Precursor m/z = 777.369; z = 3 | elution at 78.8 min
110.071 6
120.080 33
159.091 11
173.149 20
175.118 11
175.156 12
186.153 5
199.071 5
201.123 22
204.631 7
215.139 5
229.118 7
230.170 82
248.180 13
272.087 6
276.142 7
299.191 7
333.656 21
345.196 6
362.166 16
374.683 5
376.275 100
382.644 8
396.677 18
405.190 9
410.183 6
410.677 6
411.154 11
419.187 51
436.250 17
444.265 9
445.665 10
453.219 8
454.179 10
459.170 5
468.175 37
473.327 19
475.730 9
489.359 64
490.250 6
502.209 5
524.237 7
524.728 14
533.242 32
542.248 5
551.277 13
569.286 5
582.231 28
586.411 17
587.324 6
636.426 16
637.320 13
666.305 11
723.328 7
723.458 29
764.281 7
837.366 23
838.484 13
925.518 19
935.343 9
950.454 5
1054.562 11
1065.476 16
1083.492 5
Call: (tmt)-S(ph)HDDGNIDLESDSFLK(tmt)
ID confidence: 0.99
Runners-up: -
Modified residues: a TMT 6/10/11-plex tag on the N-terminus, phosphorylation on S1 and a TMT 6/10/11-plex tag on K16
Elemental formula: C91[13C]8H155N22[15N]2O38P
Share of listed intensity explained: 72%
Measured neutral mass: 2329.085 Da
Peaks accounted for: 110.07: immonium H; 120.08: immonium F; 201.12: int. ID-CO; 229.12: int. ID; 230.17: cleaved tag; 276.14: b3-H3PO4 2+; 333.66: b4-H3PO4 2+; 362.17: b5-H3PO4 2+; 376.28: y1; 382.64: b4 2+; 411.15: b5 2+; 419.19: b6-H3PO4 2+; 436.25: b2-H3PO4; 459.17: b6-H2O 2+; 468.18: b6 2+; 475.73: b7-H3PO4 2+; 489.36: y2; 533.24: b8-H3PO4 2+; 551.28: b3-H3PO4; 582.23: b8 2+; 636.43: y3; 666.31: b4-H3PO4; 723.33: b5-H3PO4; 723.46: y4; 764.28: b4; 837.37: b6-H3PO4; 838.48: y5; 925.52: y6; 935.34: b6; 950.45: b7-H3PO4; 1054.56: y7; 1065.48: b8-H3PO4

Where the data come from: In terms of species, the sample is from Homo sapiens. Conditions of this sample: material: biliary tract cancer cells; strain: KKU-100; time: 15 min; extract: Fe(III)-IMAC phosphopeptide enrichment. Proteolysis was carried out with trypsin. Measurements were performed with Q Exactive as the instrument.